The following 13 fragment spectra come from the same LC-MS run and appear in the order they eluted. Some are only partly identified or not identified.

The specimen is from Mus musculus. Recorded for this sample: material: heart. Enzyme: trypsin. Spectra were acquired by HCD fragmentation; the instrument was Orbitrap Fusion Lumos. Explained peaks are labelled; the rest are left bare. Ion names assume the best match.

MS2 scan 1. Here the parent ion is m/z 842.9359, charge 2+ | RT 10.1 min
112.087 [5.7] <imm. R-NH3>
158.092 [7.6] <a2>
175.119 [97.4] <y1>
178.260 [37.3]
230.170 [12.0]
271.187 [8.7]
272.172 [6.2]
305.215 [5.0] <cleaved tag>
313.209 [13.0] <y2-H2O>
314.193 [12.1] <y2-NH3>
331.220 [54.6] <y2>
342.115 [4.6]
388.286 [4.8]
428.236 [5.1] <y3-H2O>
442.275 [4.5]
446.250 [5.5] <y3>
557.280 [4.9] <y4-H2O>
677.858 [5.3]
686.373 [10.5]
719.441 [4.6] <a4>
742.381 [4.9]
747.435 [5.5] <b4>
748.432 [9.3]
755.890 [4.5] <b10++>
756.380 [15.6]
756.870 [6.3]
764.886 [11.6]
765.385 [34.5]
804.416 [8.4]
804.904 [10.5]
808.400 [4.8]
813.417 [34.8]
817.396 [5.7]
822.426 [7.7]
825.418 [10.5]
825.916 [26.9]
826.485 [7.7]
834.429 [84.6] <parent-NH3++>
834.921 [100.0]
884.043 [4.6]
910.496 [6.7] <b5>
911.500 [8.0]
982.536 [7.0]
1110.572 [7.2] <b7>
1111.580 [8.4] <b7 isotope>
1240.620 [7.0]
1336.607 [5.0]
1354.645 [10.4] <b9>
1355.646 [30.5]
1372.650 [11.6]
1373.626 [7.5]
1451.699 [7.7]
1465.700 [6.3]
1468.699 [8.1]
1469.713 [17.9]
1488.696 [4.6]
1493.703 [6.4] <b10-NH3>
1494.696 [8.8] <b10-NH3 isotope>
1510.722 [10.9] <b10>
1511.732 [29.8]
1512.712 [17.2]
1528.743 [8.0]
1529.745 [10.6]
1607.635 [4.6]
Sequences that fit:
1. NAEK[TMTpro]YAEEDRR, 99%
PTMs: a TMTpro tag on K4; Theoretical neutral mass: 1683.8501 Da; Bonds covered: 6 of 10; Observed mass: 1683.857 Da

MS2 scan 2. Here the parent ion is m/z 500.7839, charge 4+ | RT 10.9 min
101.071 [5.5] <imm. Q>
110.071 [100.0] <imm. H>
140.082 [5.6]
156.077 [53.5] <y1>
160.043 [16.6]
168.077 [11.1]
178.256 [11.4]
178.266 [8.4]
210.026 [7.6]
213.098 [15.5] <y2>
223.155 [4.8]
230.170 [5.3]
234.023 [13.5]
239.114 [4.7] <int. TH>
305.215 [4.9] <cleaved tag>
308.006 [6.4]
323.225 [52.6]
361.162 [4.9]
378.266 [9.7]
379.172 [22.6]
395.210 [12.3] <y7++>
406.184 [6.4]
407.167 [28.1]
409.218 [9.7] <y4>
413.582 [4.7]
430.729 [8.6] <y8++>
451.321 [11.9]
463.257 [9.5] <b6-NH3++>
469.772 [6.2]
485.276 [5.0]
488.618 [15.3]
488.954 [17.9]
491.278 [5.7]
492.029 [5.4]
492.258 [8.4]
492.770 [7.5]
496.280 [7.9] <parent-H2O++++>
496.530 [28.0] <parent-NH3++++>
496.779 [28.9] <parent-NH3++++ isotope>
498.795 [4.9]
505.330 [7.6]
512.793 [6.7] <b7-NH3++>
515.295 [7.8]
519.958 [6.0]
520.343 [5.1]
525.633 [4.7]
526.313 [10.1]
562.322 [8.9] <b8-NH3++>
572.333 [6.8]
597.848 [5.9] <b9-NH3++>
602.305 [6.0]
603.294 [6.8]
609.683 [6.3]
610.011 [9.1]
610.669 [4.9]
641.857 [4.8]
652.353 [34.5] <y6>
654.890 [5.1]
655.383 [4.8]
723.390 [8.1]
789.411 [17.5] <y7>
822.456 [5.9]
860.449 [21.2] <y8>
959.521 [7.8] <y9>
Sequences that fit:
1. [TMTpro]-QGTHITVVAHSRPVGH, 90%
PTMs: a TMTpro tag on the N-terminus; Theoretical neutral mass: 1999.1036 Da; Bonds covered: 7 of 15; Observed mass: 1999.106 Da

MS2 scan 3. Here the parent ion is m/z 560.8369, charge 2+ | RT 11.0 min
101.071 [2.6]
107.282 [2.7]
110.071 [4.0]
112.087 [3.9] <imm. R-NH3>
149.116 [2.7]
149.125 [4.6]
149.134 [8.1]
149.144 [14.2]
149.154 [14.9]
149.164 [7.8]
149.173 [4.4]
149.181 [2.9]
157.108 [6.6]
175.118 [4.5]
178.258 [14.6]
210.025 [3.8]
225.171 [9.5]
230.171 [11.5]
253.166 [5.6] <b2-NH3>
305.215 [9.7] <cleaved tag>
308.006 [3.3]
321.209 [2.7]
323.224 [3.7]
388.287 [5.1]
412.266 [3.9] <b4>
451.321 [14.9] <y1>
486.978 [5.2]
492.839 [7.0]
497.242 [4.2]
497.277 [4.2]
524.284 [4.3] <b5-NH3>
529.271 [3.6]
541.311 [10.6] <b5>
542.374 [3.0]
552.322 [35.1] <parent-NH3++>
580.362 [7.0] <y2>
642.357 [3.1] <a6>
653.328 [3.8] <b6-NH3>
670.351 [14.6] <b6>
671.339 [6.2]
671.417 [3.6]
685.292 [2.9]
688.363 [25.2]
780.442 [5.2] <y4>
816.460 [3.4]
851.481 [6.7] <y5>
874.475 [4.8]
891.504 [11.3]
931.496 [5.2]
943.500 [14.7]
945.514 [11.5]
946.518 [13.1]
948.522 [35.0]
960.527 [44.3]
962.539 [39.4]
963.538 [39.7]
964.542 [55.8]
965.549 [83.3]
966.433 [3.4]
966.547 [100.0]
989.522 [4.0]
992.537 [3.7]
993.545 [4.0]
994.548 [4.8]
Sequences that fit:
1. RIAAEEK[TMTpro], 70%
2. anything else, 30%
Observed mass: 1119.659 Da

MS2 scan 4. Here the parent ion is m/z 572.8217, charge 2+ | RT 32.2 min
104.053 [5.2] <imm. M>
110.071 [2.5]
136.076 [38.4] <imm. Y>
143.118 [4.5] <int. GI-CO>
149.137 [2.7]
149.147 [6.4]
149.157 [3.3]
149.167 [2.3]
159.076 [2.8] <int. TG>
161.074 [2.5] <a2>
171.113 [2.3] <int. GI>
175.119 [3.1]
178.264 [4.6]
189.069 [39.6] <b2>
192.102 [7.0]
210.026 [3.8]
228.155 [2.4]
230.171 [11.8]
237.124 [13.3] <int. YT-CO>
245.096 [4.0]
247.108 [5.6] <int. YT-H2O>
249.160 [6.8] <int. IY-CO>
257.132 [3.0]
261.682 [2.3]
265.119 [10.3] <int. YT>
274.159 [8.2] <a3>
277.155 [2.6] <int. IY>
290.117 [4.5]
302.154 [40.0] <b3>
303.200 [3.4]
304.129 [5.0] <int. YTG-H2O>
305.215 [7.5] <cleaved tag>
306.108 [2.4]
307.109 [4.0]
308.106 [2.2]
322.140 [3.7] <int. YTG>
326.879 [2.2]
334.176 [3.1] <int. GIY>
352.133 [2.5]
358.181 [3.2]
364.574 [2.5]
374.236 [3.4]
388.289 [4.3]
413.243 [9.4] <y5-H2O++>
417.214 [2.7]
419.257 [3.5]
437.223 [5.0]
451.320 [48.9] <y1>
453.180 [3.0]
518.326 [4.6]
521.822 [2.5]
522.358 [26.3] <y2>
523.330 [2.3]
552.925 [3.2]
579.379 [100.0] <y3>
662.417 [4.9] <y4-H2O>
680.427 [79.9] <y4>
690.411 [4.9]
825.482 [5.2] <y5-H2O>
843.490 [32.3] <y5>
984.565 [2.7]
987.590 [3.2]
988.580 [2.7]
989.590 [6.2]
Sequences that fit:
1. MGIYTGAK[TMTpro], 99%
PTMs: a TMTpro tag on K8; Theoretical neutral mass: 1143.6283 Da; Bonds covered: 6 of 7; Observed mass: 1143.629 Da

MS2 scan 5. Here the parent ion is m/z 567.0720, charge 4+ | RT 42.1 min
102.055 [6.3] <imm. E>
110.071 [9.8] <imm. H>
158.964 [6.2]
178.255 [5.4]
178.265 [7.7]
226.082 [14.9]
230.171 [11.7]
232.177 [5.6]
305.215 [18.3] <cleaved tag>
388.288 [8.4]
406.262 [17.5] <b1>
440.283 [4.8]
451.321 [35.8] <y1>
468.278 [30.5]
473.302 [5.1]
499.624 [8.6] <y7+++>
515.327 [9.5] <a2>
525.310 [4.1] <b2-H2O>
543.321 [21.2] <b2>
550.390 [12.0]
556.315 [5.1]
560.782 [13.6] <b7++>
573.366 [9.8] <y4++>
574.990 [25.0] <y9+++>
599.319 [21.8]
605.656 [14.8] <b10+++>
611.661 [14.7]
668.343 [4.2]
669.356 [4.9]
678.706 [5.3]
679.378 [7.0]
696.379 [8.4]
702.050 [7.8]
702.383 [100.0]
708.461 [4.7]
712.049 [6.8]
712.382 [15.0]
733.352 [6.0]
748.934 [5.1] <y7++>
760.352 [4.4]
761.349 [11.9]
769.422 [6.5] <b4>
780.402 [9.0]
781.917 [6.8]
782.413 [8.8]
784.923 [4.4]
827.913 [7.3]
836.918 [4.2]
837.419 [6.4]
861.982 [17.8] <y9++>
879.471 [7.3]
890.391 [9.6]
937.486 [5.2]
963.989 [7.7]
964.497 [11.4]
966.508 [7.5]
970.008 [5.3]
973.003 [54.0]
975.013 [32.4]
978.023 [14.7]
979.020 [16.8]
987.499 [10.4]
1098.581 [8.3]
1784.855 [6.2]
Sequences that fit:
1. [TMTpro]-THPETLDK[TMTpro]FDK[TMTpro] + a sodium ion in place of a proton (+21.982 Da) (site open), 90%
Observed mass: 2264.259 Da

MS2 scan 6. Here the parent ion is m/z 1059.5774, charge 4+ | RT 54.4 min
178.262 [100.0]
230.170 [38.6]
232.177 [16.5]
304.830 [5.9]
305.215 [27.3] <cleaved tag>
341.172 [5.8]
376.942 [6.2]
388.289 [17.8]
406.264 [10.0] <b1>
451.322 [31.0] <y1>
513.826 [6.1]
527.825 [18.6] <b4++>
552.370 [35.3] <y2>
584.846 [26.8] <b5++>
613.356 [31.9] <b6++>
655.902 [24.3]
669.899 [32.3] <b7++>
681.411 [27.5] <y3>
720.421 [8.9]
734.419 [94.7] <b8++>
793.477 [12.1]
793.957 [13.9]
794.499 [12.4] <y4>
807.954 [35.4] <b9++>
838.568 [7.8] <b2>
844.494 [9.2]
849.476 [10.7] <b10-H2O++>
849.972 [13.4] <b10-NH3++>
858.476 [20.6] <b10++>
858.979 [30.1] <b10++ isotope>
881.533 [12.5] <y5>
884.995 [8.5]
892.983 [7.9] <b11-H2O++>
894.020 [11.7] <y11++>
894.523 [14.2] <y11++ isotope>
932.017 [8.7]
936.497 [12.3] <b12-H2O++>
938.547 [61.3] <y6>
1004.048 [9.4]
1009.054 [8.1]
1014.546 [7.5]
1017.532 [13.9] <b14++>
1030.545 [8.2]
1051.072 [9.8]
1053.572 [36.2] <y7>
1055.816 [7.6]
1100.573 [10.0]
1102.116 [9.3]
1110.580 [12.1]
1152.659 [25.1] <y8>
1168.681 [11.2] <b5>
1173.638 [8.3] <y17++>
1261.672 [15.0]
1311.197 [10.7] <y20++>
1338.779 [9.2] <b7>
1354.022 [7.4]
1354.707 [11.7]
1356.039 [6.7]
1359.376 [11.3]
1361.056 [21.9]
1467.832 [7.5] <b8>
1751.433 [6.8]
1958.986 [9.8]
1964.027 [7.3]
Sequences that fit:
1. [TMTpro]-TK[TMTpro]SENGLEFTSSGSANTETTK[TMTpro]VN[Deamidated]GSLETK[TMTpro], 99%
PTMs: a TMTpro tag on the N-terminus, a TMTpro tag on K2, a TMTpro tag on K21, deamidation on N23 and a TMTpro tag on K29; Theoretical neutral mass: 4234.2599 Da; Bonds covered: 20 of 28; Observed mass: 4234.280 Da

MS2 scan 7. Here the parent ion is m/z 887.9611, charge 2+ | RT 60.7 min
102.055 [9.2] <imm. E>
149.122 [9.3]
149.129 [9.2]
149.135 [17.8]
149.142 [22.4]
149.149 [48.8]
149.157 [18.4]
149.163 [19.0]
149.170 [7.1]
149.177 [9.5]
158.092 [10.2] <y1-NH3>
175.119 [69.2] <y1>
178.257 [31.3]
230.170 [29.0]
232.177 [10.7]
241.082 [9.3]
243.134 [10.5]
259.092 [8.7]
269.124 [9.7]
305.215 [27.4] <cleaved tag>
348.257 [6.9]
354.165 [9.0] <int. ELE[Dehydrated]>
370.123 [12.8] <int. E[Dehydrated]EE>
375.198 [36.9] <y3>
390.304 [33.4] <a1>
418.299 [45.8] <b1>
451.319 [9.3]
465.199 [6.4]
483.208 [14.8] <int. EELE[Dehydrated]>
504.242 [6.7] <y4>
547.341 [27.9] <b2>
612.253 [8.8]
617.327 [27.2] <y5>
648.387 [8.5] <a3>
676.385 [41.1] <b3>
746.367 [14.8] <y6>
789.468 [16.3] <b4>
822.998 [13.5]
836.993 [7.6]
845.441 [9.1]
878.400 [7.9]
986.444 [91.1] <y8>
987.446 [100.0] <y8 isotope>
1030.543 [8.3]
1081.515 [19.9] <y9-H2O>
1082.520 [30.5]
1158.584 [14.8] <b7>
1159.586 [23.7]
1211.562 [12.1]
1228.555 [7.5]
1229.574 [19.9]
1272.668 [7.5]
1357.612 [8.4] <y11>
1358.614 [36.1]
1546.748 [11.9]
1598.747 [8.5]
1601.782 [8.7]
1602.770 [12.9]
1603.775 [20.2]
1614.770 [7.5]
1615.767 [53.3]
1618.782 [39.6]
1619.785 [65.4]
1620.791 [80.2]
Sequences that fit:
1. [TMTpro]-IEELE[Dehydrated]EEIEAER, 30%
2. [TMTpro]-IEELE[Dehydrated]EELEAER, 30%
3. [TMTpro]-IEELEE[Dehydrated]EIEAER, 30%
Observed mass: 1773.908 Da

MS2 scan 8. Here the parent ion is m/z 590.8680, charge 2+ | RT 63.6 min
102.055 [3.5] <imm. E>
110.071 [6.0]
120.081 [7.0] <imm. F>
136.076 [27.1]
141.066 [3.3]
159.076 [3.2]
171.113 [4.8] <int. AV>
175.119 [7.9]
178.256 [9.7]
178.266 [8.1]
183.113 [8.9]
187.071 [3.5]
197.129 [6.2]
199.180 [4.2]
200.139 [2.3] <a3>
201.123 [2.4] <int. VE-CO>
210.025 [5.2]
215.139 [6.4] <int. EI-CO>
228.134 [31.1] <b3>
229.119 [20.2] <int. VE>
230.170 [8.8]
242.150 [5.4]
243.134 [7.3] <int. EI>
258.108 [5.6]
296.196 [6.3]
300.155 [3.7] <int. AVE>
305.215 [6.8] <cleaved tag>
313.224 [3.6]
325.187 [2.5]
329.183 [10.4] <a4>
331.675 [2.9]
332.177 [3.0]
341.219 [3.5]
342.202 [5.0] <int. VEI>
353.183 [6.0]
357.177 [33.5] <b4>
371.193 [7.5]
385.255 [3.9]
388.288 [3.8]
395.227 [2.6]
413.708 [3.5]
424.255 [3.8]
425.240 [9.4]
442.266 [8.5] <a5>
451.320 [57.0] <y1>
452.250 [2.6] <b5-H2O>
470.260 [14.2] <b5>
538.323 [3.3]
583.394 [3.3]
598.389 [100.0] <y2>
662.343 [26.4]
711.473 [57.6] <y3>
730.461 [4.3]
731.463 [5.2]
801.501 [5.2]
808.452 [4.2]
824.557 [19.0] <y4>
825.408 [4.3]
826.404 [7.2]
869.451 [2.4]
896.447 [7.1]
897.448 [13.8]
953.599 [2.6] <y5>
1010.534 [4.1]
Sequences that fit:
1. GAVEIIFK[TMTpro], 98%
PTMs: a TMTpro tag on K8; Theoretical neutral mass: 1179.7188 Da; Bonds covered: 5 of 7; Observed mass: 1179.721 Da

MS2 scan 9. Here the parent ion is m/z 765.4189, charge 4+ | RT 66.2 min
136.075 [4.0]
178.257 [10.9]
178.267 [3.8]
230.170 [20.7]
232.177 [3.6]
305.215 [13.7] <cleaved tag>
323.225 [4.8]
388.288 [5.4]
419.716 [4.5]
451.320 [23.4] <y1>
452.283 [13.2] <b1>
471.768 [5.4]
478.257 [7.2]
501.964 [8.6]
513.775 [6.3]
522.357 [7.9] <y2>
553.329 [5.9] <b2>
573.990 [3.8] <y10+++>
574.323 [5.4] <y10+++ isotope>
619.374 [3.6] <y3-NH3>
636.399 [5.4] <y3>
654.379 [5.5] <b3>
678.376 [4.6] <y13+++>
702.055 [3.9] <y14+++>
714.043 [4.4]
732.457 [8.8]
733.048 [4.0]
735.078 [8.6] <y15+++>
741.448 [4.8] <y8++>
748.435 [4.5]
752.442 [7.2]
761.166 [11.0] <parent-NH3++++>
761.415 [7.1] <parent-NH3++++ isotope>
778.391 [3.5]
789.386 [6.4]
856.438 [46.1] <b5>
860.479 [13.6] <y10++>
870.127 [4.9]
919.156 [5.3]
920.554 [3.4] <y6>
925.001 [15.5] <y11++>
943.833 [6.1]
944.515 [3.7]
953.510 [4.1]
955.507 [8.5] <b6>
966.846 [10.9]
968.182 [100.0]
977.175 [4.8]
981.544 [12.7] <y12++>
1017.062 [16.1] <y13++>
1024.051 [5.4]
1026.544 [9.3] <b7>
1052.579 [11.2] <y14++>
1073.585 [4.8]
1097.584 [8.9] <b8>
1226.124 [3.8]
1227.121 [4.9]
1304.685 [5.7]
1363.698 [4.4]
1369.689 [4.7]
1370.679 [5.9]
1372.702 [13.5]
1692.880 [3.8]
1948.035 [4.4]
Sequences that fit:
1. [TMTpro]-FTTSDVAAIETDK[TMTpro]EGVQNAK[TMTpro] plus a sodium ion in place of a proton (+21.982 Da), site not determined, 90%
Observed mass: 3057.646 Da

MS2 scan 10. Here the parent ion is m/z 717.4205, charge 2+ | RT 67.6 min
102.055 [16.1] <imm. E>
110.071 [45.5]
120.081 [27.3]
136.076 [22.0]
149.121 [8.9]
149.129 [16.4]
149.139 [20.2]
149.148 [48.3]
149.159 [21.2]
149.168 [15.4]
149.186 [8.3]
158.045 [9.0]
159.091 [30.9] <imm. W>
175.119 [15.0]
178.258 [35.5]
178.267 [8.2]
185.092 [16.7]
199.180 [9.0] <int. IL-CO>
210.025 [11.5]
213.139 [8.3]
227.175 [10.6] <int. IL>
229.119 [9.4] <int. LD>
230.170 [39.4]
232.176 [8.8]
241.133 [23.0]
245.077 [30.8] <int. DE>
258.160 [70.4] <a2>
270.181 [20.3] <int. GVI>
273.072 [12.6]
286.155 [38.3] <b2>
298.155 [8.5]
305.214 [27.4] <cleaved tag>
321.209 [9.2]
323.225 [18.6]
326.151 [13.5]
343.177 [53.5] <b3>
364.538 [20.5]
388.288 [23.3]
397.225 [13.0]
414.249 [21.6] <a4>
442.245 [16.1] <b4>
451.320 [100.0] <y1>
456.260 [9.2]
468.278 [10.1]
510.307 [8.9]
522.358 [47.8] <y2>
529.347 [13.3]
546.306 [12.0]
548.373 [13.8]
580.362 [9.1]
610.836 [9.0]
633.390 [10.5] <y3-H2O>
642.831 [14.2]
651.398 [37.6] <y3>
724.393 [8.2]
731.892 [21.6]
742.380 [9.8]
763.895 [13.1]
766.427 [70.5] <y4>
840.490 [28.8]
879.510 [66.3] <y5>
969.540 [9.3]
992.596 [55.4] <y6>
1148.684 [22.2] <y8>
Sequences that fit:
1. WVGVILDEAK[TMTpro], 99%
PTMs: a TMTpro tag on K10; Theoretical neutral mass: 1432.8251 Da; Bonds covered: 8 of 9; Observed mass: 1432.826 Da

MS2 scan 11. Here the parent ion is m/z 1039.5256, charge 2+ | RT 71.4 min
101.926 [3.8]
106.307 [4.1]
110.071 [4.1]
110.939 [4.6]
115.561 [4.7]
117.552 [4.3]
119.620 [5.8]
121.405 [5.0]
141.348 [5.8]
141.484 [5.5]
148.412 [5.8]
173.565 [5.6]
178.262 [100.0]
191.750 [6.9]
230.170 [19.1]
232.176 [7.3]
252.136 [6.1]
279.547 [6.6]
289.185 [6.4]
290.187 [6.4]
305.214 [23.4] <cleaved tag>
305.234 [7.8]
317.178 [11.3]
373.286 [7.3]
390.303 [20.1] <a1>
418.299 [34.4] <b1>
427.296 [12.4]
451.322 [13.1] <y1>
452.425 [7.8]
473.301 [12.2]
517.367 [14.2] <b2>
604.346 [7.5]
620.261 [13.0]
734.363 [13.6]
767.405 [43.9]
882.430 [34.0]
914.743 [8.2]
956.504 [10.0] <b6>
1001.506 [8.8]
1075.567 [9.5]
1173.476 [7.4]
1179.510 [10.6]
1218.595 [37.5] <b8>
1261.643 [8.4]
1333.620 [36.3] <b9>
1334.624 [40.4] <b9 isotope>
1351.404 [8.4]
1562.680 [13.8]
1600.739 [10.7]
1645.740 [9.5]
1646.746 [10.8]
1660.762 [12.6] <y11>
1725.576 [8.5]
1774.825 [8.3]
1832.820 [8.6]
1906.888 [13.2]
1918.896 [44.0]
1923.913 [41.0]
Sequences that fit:
1. [TMTpro]-LVSSENFDDYMK[TMTpro], carrying a sodium ion in place of a proton (+21.982 Da) at an undetermined site, 90%
Observed mass: 2077.037 Da

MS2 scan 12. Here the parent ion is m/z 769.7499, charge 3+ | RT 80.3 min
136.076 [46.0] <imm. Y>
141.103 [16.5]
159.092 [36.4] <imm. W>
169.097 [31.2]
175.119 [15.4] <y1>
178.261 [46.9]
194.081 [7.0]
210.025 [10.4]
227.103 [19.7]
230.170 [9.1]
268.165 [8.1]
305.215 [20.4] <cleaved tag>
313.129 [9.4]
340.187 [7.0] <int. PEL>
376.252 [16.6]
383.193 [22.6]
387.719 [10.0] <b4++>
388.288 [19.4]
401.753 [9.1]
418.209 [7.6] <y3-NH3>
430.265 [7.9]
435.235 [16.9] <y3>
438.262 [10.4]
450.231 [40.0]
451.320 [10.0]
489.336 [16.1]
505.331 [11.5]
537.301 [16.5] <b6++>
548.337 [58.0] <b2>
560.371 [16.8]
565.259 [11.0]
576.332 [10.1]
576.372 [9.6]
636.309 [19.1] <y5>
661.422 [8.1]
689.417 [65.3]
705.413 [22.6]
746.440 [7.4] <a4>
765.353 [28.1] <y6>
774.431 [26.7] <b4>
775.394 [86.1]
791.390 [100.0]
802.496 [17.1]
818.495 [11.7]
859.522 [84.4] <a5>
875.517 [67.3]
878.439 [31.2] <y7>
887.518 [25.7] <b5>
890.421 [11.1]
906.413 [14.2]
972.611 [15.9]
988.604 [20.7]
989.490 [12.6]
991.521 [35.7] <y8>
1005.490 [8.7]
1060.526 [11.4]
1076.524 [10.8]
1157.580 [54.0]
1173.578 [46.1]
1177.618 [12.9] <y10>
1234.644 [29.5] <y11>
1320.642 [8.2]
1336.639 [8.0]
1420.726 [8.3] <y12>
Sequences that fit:
1. K[TMTpro]DPELWGSVLLESNPYR, 95%
PTMs: a TMTpro tag on K1; Theoretical neutral mass: 2306.2231 Da; Bonds covered: 11 of 16; Observed mass: 2306.228 Da

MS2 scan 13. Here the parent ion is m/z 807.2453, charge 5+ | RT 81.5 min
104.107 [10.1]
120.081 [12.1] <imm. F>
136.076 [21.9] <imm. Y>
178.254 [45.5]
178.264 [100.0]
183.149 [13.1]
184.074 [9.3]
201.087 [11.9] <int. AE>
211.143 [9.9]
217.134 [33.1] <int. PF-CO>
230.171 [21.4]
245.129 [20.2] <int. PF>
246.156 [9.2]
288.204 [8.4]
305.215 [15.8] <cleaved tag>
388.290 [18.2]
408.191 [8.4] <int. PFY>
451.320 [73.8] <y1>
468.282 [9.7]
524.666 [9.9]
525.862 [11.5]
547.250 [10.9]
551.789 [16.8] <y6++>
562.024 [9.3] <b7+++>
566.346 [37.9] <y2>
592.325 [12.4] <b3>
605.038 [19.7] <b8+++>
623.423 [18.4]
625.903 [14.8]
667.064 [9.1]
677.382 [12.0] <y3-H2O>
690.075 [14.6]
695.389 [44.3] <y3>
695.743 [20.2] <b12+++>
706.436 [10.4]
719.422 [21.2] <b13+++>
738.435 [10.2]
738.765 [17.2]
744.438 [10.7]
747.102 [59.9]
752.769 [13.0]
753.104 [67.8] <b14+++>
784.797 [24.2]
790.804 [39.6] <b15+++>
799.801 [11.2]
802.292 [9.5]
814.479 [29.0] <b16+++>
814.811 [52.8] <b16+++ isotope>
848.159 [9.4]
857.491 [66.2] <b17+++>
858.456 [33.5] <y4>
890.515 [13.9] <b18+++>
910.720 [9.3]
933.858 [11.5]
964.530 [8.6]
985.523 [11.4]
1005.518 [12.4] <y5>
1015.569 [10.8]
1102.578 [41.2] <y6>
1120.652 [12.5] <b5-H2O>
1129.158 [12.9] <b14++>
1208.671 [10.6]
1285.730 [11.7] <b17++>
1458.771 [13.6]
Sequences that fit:
1. [TMTpro]-TADK[TMTpro]NK[TMTpro]LEGAGSATIAEVEMPFYEDK[TMTpro] isolated at M+1, 99%
PTMs: a TMTpro tag on the N-terminus, a TMTpro tag on K4, a TMTpro tag on K6 and a TMTpro tag on K26; Theoretical neutral mass: 4030.1715 Da; Bonds covered: 16 of 25; Observed mass: 4031.190 Da (M+1 peak)